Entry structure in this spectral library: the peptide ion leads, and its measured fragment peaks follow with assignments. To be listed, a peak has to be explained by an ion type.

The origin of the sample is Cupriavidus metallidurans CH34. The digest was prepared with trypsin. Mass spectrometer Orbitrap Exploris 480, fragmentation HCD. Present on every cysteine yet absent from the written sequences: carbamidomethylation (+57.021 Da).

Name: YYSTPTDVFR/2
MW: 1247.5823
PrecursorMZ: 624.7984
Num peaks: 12
136.076 999 immonium Y
175.120 115 y1
299.138 435 a2
327.135 81 b2
367.693 42 y6++
396.155 77 b3-H2O
421.257 66 y3
637.331 56 y5
734.379 336 y6
835.436 80 y7
922.463 480 y8
1085.511 78 y9
Estimated confidence: secure, 99%